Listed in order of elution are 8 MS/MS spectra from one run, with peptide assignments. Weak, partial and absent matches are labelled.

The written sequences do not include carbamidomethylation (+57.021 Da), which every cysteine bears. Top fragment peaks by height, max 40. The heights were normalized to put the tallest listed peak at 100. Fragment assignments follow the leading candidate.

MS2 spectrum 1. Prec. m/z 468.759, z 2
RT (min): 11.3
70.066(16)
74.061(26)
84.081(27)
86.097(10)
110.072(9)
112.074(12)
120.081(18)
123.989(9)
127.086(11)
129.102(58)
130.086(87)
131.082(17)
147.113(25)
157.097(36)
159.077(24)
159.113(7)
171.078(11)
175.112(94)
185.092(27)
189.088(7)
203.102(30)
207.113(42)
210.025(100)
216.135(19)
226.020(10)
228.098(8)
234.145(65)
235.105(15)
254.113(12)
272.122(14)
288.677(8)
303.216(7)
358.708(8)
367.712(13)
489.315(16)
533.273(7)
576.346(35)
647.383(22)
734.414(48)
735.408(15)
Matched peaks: 303.216 is y2, 489.315 is y4, 576.346 is y5, 288.677 is y5(2+), 647.383 is y6, 734.414 is y7, 367.712 is y7(2+), 203.102 is b2, 358.708 is y7-H2O(2+), 185.092 is b2-H2O, 272.122 is b3-H2O, 74.061 is a1, 84.081 is immonium K-NH3
Top candidate: TTSASSVKR (99%)
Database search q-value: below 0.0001 | Taxon: Mus musculus | Precursor neutral mass: 935.503 Da

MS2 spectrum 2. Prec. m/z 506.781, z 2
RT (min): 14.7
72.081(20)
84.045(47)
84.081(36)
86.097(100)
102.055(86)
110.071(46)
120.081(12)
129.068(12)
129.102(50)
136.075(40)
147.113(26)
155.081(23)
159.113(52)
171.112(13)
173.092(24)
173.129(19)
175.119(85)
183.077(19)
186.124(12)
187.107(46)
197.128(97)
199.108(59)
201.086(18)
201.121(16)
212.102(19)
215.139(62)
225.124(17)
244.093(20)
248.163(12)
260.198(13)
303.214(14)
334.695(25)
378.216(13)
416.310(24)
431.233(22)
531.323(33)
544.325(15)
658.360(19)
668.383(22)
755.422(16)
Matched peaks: 175.119 is y1, 431.233 is y4, 544.325 is y5, 658.360 is y6, 755.422 is y7, 378.216 is y7(2+), 187.107 is b2, 159.113 is a2, 72.081 is immonium V, 84.045 is immonium Q-NH3, 86.097 is immonium L/I
Top candidate: SVAPNLGQAR (99%)
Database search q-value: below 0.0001 | Taxon: Mus musculus | Precursor neutral mass: 1011.547 Da

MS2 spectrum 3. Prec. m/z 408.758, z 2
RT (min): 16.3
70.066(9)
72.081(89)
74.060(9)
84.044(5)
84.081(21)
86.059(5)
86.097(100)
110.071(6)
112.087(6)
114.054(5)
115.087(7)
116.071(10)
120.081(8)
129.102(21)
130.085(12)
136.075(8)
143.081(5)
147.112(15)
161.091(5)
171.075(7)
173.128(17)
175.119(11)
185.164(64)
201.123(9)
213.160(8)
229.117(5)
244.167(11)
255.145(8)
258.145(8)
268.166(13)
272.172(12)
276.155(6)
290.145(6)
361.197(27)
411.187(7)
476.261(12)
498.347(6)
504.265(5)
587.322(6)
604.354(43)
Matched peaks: 147.112 is y1, 244.167 is y2, 604.354 is y5, 213.160 is b2, 129.102 is y1-H2O, 130.085 is y1-NH3, 587.322 is y5-NH3, 185.164 is a2, 361.197 is internal-GFR, 70.066 is immonium P, 72.081 is immonium V, 84.081 is immonium K-NH3, 86.097 is immonium L/I, 112.087 is immonium R-NH3, 120.081 is immonium F
Top candidate: VLGFRPK (70%)
Precursor neutral mass: 815.501 Da

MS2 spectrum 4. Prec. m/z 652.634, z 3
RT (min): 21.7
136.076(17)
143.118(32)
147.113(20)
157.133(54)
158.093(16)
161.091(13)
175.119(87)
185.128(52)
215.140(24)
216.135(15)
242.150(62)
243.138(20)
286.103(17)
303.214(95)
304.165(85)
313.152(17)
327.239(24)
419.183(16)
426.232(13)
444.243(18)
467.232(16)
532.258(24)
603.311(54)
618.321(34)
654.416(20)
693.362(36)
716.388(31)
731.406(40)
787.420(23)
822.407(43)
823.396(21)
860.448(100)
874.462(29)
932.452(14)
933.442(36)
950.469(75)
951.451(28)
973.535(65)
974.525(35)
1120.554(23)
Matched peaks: 175.119 is y1, 304.165 is y2, 419.183 is y3, 603.311 is y5, 716.388 is y6, 787.420 is y7, 874.462 is y8, 158.093 is y1-NH3, 286.103 is b3-H2O, 161.091 is a2
Top candidate: TSDVETM[+15.9949]SSQSALALDER (90%)
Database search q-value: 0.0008 | Taxon: Mus musculus | Precursor neutral mass: 1954.880 Da
Likely interfering peptide: LAGIQEFQDKR, charge 2, m/z 652.85; its peaks: 185.128 is b2, 242.150 is b3, 303.214 is y2, 693.362 is y5, 822.407 is y6, 950.469 is y7

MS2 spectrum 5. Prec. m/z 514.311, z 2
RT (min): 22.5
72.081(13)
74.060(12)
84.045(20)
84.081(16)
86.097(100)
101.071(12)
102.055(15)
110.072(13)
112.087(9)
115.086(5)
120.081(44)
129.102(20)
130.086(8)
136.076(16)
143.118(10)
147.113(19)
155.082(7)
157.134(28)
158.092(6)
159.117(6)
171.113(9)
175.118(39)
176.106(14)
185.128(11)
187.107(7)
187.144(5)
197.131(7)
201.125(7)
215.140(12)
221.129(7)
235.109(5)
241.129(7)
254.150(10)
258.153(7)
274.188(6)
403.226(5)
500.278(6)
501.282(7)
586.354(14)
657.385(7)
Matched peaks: 147.113 is y1, 586.354 is y6, 657.385 is y7, 185.128 is b2, 129.102 is y1-H2O, 130.086 is y1-NH3, 254.150 is b3-H2O, 157.134 is a2, 72.081 is immonium V, 84.081 is immonium K-NH3, 86.097 is immonium L/I
Top candidate: ALSVAPGVSVK (90%)
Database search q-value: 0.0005 | Taxon: Mus musculus | Precursor neutral mass: 1026.607 Da

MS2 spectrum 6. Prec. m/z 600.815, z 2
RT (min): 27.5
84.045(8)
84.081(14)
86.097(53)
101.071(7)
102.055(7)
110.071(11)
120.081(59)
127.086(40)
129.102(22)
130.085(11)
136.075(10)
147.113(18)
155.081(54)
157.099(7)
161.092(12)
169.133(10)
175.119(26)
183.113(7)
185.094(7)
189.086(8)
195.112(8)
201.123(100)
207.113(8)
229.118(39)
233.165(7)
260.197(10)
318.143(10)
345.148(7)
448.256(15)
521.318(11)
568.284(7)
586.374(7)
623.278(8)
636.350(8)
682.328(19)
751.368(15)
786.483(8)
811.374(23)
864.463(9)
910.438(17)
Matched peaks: 147.113 is y1, 260.197 is y2, 155.081 is b2, 129.102 is y1-H2O, 130.085 is y1-NH3, 127.086 is a2, 84.045 is immonium E-H2O, 84.081 is immonium K-NH3, 86.097 is immonium L/I, 102.055 is immonium E
Top candidate: GPVDETGWVIK (90%)
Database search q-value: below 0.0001 | Taxon: Mus musculus | Precursor neutral mass: 1199.615 Da

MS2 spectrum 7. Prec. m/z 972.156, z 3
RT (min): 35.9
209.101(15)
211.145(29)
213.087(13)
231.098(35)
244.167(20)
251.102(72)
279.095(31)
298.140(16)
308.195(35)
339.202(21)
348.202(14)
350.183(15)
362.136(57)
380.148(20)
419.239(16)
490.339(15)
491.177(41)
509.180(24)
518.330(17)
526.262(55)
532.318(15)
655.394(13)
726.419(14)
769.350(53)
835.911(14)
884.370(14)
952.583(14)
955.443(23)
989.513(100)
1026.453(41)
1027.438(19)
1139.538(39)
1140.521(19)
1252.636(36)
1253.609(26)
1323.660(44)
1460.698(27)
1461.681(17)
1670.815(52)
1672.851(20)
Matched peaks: 526.262 is y4, 769.350 is y6, 884.370 is y7, 1026.453 is y9, 1139.538 is y10, 1252.636 is y11, 1323.660 is y12, 1460.698 is y13, 989.513 is y18(2+), 279.095 is b2, 380.148 is b3, 509.180 is b4, 362.136 is b3-H2O, 491.177 is b4-H2O, 251.102 is a2, 211.145 is internal-IP, 213.087 is internal-TE-H2O, 231.098 is internal-TE, 308.195 is internal-IPP, 348.202 is internal-PLH, 419.239 is internal-PLHA, 655.394 is internal-PPLPLH
Top candidate: DYTEIDSIPPLPLHALLAADQDTSYR (90%)
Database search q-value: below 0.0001 | Taxon: Mus musculus | Precursor neutral mass: 2913.446 Da

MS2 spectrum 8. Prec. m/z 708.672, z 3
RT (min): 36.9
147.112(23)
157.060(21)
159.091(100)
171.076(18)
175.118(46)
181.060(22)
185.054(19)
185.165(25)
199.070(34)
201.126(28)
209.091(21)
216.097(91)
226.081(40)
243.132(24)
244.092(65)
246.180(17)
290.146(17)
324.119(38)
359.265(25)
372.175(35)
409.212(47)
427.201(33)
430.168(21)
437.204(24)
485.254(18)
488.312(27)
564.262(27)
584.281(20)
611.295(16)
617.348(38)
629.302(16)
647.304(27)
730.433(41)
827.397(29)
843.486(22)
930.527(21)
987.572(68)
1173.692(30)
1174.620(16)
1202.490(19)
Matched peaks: 175.118 is y1, 290.146 is y2, 427.201 is y3, 564.262 is y4, 209.091 is b2, 324.119 is b3, 437.204 is b4, 584.281 is b5, 827.397 is b7, 647.304 is y5-CH4SO
Top candidate: [-17.0265]-QPDLFKDIVNM[+15.9949]LM[+15.9949]HHDR (99%)
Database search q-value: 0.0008 | Precursor neutral mass: 2122.994 Da
Likely interfering peptide: NEWGSLLEELVK, charge 2, m/z 708.87; its peaks: 147.112 is y1, 244.092 is b2, 246.180 is y2, 359.265 is y3, 617.348 is y5, 730.433 is y6, 987.572 is y9

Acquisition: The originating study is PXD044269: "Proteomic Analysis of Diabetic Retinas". Sample organism: Mus musculus. The study asks how diabetes changes the retinal proteome and O-glycoproteome in mice. Retinas from streptozotocin-induced diabetic and vehicle-treated control mice were taken 12 weeks after injection and analysed by global GeLC-MS/MS proteomics, with a separate O-glycan enriched workflow. Experimental condition: strain: C57BL/6J; material: retina; extract: global proteome (no glycan enrichment). Protein cleavage by trypsin. Spectra were acquired by HCD fragmentation; the instrument was LTQ Orbitrap Velos.